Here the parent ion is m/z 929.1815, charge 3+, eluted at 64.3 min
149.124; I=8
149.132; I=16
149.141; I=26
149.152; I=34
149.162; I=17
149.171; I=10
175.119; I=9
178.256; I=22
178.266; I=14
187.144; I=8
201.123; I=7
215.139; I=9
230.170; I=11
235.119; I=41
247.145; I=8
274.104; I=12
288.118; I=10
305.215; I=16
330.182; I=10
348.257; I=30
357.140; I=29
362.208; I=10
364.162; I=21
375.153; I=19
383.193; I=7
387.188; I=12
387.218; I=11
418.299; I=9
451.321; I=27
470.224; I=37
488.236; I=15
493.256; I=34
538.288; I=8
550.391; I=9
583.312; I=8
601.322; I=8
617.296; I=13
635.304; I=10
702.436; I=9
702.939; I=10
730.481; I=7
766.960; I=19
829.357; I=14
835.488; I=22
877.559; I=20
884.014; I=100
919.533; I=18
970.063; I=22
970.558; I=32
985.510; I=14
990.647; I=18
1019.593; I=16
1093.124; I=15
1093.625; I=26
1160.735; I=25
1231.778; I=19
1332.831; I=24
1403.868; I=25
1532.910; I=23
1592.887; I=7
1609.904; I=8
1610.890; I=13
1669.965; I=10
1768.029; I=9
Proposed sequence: ISGETIFVTAPHEATAGIIGVNRK(tmtpro) - 90%
Chemical formula: C118[13C]7H206N32[15N]2O37
Monoisotopic mass: 2784.5459 Da
Precursor error: -8.3 ppm
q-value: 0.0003
Explained peaks:
149.124; I=8 <?>
149.132; I=16 <?>
149.141; I=26 <?>
149.152; I=34 <?>
149.162; I=17 <?>
149.171; I=10 <?>
175.119; I=9 <?>
178.256; I=22 <?>
178.266; I=14 <?>
187.144; I=8 <TI-CO internal>
201.123; I=7 <b2>
215.139; I=9 <TI internal>
230.170; I=11 <?>
235.119; I=41 <PH internal>
247.145; I=8 <FV internal>
274.104; I=12 <SGE internal>
288.118; I=10 <GET internal>
305.215; I=16 <intact tag>
330.182; I=10 <?>
348.257; I=30 <?>
357.140; I=29 <?>
362.208; I=10 <TIF internal>
364.162; I=21 <PHE internal>
375.153; I=19 <SGET internal>
383.193; I=7 <?>
387.188; I=12 <b4>
387.218; I=11 <?>
418.299; I=9 <?>
451.321; I=27 <y1>
470.224; I=37 <b5-H2O>
488.236; I=15 <b5>
493.256; I=34 <?>
538.288; I=8 <?>
550.391; I=9 <?>
583.312; I=8 <b6-H2O>
601.322; I=8 <b6>
617.296; I=13 <?>
635.304; I=10 <?>
702.436; I=9 <y11 2+>
702.939; I=10 <y11 2+ M+1>
730.481; I=7 <?>
766.960; I=19 <y12 2+>
829.357; I=14 <?>
835.488; I=22 <y13 2+>
877.559; I=20 <y5>
884.014; I=100 <y14 2+>
919.533; I=18 <y15 2+>
970.063; I=22 <y16 2+>
970.558; I=32 <y16 2+ M+1>
985.510; I=14 <?>
990.647; I=18 <y6>
1019.593; I=16 <y17 2+>
1093.124; I=15 <y18 2+>
1093.625; I=26 <y18 2+ M+1>
1160.735; I=25 <y8>
1231.778; I=19 <y9>
1332.831; I=24 <y10>
1403.868; I=25 <y11>
1532.910; I=23 <y12>
1592.887; I=7 <?>
1609.904; I=8 <?>
1610.890; I=13 <?>
1669.965; I=10 <y13>
1768.029; I=9 <?>

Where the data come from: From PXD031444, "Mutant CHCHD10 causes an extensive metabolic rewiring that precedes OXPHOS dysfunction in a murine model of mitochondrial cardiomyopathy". The sample comes from Mus musculus. Conditions of this sample: material: heart. Enzymatic digestion was performed using trypsin. How were the spectra acquired? On Orbitrap Fusion Lumos, using HCD.